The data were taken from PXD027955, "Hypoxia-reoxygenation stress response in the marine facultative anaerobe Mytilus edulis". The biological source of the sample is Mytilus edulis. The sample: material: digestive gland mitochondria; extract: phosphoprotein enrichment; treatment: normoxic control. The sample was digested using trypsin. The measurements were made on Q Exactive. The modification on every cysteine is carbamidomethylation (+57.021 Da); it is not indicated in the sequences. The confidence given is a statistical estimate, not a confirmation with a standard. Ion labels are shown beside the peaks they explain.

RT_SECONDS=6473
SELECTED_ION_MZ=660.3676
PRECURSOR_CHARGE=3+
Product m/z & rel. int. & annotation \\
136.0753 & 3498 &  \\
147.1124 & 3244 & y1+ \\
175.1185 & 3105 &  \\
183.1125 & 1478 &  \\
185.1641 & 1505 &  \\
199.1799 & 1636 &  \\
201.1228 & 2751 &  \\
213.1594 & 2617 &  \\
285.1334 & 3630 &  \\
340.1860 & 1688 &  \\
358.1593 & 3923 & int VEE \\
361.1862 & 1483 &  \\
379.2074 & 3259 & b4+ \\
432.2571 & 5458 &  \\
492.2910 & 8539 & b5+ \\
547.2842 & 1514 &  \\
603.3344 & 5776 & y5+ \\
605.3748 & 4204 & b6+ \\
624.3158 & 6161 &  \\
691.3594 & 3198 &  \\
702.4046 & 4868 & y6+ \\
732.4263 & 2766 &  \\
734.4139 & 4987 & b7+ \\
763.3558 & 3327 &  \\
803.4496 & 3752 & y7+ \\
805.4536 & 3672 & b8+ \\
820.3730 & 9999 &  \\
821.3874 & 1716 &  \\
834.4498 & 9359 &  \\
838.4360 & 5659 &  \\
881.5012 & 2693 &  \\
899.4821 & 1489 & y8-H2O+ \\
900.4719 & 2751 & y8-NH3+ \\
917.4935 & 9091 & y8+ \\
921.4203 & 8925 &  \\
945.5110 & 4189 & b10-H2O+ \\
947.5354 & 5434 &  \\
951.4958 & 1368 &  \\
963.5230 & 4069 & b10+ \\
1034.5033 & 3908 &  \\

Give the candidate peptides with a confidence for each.
  GALHLIEATGVNTVEEVVK	99%

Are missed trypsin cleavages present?
No missed cleavages.